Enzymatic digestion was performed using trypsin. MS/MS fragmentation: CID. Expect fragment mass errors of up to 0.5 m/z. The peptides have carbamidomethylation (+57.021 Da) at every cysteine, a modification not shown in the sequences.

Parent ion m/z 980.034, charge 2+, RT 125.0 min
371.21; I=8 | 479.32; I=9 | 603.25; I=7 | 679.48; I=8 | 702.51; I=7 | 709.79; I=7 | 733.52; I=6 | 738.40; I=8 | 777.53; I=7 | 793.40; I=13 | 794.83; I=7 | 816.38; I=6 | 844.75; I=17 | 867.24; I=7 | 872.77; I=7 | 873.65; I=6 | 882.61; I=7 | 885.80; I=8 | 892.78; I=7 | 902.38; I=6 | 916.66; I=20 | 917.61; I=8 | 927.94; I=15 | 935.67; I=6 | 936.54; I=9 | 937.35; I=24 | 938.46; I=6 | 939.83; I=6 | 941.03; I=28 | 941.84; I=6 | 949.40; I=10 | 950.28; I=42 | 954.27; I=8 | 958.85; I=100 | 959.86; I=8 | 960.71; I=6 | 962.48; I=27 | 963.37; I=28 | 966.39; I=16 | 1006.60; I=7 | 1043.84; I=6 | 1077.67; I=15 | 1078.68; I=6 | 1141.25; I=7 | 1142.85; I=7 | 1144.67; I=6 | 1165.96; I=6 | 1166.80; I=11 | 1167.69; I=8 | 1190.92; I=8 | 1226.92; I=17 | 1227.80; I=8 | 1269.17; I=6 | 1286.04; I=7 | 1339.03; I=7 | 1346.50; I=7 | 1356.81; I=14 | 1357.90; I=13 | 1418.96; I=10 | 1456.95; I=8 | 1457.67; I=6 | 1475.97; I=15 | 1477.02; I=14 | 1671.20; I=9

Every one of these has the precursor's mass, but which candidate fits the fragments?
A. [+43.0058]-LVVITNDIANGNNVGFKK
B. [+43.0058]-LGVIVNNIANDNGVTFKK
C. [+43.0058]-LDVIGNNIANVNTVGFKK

Option C, [+43.0058]-LDVIGNNIANVNTVGFKK.

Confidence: 0.85
Peak assignments: 479.32 (y4), 679.48 (y6), 793.40 (y7), 892.78 (y8), 1006.60 (y9), 1077.67 (y10), 1190.92 (y11), 1418.96 (y13), 1475.97 (y14), 844.75 (y16^2), 902.38 (y17^2), 371.21 (b3), 882.61 (b8), 1166.80 (b11), 1671.20 (y16-17), 935.67 (b9-18), 936.54 (b9-17), 1078.68 (y10 M+1), 1167.69 (b11 M+1), 1477.02 (y14 M+1)